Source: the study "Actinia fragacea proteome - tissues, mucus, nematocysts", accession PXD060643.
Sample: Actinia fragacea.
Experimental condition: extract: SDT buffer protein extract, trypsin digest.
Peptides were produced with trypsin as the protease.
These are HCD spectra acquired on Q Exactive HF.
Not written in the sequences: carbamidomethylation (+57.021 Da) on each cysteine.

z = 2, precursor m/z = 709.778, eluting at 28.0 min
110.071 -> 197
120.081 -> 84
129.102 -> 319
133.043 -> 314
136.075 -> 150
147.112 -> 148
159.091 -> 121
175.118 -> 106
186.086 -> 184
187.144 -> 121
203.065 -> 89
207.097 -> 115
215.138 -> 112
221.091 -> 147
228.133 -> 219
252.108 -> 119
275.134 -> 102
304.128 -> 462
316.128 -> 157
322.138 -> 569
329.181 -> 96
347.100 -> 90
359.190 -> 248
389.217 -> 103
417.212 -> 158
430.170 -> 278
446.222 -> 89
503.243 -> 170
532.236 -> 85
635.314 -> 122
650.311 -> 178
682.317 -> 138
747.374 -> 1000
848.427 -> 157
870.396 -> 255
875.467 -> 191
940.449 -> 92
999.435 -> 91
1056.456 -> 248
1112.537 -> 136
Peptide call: SDCGEGYFGSPDK
Conf.: secure, 99%
Modified residues: only the fixed ones | Molecular formula: C59H83N15O24S | Cleavages seen: 9 of 12 | Termini: one end was not made by the enzyme | Stretches of unproven order: S1-D2, G6-Y7, P11-D12
Assigned peaks: y1 (147.112), y3 (359.190), y4 (446.222), y5 (503.243), y6 (650.311), y8 (870.396), y9 (999.435), y10 (1056.456), b2 (203.065), y1-H2O (129.102), int(CGE) (347.100), F immonium (120.081), C(cam) immonium (133.043), Y immonium (136.075)